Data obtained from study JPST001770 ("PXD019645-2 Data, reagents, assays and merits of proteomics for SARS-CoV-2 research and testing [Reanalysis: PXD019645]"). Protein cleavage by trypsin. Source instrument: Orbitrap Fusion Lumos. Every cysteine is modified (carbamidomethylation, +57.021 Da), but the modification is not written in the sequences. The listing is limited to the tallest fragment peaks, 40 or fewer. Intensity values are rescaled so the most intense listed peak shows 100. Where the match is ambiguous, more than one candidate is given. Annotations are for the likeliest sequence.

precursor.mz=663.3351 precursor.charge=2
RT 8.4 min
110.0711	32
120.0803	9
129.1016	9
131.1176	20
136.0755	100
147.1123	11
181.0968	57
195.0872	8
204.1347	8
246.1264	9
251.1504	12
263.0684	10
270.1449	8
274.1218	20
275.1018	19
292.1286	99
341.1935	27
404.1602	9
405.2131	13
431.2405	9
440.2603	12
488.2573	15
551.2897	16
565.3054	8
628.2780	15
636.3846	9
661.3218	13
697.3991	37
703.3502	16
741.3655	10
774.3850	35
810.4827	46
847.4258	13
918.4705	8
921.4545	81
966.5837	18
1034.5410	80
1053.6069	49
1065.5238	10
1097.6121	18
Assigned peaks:
Imm-Y: 136.0755
b2: 292.1286
y8: 921.4545
y9: 1034.5410
y7: 774.3850
Imm-H: 110.0711
b2-H2O: 274.1218
b2-NH3: 275.1018
y6: 703.3502
y4: 488.2573
b3: 405.2131
y1: 147.1123
y1-H2O: 129.1016
y3: 431.2405
Imm-F: 120.0803
internal-GH: 195.0872
Top candidate: YQIFANTGHFK
Match probability: 0.99
Lower-ranked matches: n/a
Backbone bonds with an ion: 7 of 10 | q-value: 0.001 | Residues the ladder does not order: Y1-Q2, N6-T7, H9-F10